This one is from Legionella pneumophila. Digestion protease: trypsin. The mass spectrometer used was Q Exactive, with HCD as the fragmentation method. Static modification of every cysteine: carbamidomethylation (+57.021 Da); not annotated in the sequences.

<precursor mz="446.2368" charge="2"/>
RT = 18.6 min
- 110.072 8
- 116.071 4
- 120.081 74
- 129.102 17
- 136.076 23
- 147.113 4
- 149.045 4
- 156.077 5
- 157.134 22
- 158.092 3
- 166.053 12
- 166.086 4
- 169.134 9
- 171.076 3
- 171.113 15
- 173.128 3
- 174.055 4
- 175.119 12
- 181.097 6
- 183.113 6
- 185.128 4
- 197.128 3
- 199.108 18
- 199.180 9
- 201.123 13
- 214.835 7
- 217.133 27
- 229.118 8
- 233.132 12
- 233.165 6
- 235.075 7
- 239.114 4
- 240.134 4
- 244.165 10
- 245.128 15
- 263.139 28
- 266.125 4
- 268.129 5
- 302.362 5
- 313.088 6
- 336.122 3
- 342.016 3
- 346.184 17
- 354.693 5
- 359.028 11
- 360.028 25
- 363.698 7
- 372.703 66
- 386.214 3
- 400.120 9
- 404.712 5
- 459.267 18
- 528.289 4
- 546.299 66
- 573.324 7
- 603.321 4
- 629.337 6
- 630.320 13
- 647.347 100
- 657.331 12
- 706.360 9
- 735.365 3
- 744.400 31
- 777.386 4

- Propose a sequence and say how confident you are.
  FPTSLGNR
Match confidence: 0.99
Other candidates: -

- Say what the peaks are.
  y6 = 647.347, immonium F = 120.081, y7²⁺ = 372.703, y7 = 744.400, a2 = 217.133, y4 = 459.267, internal-PT = 199.108, y3 = 346.184, internal-LG = 171.113, b2 = 245.128, internal-SL = 201.123, y6-NH3 = 630.320, y1 = 175.119, y7-H2O²⁺ = 363.698, y6-H2O = 629.337, internal-SL-H2O = 183.113, internal-PT-H2O = 181.097, internal-SL-CO = 173.128, y1-NH3 = 158.092

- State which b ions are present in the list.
  b2.